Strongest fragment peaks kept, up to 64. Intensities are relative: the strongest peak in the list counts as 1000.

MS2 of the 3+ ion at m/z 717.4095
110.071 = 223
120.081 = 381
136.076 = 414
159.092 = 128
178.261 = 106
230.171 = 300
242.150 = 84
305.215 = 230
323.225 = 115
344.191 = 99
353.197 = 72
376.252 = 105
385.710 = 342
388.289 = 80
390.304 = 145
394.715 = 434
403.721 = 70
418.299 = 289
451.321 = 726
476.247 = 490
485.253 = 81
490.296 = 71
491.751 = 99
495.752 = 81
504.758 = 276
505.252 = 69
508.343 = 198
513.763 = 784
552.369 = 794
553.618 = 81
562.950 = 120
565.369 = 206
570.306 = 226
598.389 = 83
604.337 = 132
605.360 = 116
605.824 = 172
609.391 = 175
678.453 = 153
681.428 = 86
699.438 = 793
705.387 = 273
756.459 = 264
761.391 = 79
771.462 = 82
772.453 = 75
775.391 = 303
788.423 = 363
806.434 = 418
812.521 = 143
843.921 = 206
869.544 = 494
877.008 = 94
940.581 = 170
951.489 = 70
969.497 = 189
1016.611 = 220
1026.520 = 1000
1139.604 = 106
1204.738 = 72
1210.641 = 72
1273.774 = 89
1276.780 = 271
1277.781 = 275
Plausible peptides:
* (tmtpro)-ANNTTYGLAAGLFTK(tmtpro) (0.99)
Mass error: +1.8 ppm; Matched intensity: 48%; Backbone bonds with an ion: 14 of 14; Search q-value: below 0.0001; Source protein: Aldehyde dehydrogenase 1A1 (Aldh1a1, P24549); Measured neutral mass: 2149.207 Da
Fragment annotation:
120.081	imm(F)
136.076	imm(Y)
242.150	internal-GLA
305.215	whole tag
376.252	b1
451.321	y1
490.296	b2
552.369	y2
604.337	b3
681.428	y3-H2O
699.438	y3
705.387	b4
788.423	b5-H2O
806.434	b5
812.521	y4
869.544	y5
940.581	y6
951.489	b6-H2O
969.497	b6
1026.520	b7
1139.604	b8
1210.641	b9

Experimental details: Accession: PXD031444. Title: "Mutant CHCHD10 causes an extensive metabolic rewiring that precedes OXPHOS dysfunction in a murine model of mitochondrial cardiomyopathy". The sample was prepared from Mus musculus. Digestion protease: trypsin. Instrument and fragmentation method: Orbitrap Fusion Lumos, HCD.